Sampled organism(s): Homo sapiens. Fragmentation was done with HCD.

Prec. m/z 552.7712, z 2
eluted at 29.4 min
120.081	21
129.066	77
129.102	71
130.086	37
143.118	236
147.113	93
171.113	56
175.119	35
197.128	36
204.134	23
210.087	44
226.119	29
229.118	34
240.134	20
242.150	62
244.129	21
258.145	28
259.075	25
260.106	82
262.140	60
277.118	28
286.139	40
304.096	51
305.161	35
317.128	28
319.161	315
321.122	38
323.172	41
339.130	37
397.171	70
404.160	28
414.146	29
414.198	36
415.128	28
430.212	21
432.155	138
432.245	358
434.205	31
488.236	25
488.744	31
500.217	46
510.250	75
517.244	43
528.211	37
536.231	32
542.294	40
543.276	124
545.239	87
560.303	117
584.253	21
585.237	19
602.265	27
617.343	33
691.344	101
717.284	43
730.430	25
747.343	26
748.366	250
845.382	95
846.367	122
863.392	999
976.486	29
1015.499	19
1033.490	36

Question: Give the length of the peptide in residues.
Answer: 11 residues in total.

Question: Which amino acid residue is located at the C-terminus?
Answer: Lysine, K.

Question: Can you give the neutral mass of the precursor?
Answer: 1103.528 Da, calculated as (m/z − 1.00728) × 2.

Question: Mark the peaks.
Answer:
147.113,y1 +K
262.140,y2 +D
319.161,y3 +G
432.245,y4 +L
560.303,y5 +Q
691.344,y6 +M
748.366,y7 +G
863.392,y8 +N[Deamidated]
488.744,y9 2+ +L
1033.490,y10 +G
129.066,b2 +AG
242.150,b3 +L
414.198,b5 +N[Deamidated]G
545.239,b6 +M
129.102,y1-H2O
130.086,y1-NH3
244.129,y2-H2O
542.294,y5-H2O
543.276,y5-NH3
845.382,y8-H2O
846.367,y8-NH3
397.171,b5-NH3
528.211,b6-NH3
517.244,a6
143.118,internal GL-CO
171.113,internal GL
229.118,internal LN[Deamidated]
260.106,internal MQ
286.139,internal GLN[Deamidated]
304.096,internal N[Deamidated]GM
317.128,internal GMQ
430.212,internal GMQL
432.155,internal N[Deamidated]GMQ

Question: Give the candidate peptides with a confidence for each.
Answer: AGLN[Deamidated]GMQLGDK, near certain, 99%

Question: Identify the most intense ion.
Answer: m/z 863.392 is y8: the last 8 residues (NGMQLGDK), charge 1+.

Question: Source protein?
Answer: Splicing factor U2AF 65 kDa subunit (U2AF2, P26368), residues 318 to 328.

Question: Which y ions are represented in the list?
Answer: y1, y2, y3, y4, y5, y6, y7, y8, y9 and y10.